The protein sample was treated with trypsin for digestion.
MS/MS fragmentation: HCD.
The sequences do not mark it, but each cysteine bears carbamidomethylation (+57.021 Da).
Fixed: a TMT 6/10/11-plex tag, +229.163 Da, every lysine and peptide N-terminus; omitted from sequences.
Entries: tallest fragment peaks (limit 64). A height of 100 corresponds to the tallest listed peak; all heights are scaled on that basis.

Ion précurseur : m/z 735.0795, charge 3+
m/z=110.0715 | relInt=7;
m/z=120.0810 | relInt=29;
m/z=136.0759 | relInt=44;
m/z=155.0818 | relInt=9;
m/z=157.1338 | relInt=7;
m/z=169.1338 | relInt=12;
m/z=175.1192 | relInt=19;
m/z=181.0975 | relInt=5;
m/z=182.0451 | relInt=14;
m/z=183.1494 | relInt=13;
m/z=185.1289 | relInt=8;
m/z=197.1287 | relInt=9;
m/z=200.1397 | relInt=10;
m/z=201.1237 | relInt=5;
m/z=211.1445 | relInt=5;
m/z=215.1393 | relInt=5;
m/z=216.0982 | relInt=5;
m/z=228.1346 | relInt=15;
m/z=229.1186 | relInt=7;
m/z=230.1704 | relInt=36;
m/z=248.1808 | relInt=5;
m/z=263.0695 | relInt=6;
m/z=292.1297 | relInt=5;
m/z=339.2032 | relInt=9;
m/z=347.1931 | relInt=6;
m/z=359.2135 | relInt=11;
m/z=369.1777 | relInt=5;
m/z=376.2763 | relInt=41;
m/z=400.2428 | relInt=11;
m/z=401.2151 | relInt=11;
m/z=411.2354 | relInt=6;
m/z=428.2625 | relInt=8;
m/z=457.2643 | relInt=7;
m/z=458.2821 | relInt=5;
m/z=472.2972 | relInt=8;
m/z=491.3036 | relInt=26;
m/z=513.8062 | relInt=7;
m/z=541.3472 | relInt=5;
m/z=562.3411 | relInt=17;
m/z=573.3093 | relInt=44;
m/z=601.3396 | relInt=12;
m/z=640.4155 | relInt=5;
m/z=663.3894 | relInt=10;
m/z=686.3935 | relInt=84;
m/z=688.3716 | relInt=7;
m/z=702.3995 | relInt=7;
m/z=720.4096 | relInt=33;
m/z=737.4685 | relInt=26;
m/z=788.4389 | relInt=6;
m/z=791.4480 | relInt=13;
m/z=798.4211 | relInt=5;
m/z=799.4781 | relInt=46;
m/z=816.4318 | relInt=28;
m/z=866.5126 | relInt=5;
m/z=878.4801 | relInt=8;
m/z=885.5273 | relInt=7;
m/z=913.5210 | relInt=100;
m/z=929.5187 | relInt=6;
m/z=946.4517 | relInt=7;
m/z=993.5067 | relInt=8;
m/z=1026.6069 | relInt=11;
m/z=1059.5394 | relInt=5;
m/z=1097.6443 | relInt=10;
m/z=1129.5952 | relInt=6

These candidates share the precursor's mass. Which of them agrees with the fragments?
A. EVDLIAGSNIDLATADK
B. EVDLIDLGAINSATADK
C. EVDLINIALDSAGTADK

Select C (EVDLINIALDSAGTADK).

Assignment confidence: firm, 99%
Peak labels: 157.1338 int. IA-CO; 185.1289 int. IA; 200.1397 int. IN-CO; 201.1237 int. DL-CO; 216.0982 int. SAG; 228.1346 int. IN; 229.1186 int. DL; 230.1704 cleaved tag; 359.2135 b1; 376.2763 y1; 458.2821 b2; 491.3036 y2; 562.3411 y3; 573.3093 b3; 663.3894 y4; 686.3935 b4; 702.3995 y5-H2O; 720.4096 y5; 791.4480 y6; 799.4781 b5; 878.4801 y7; 885.5273 a6; 913.5210 b6; 993.5067 y8; 1026.6069 b7; 1097.6443 b8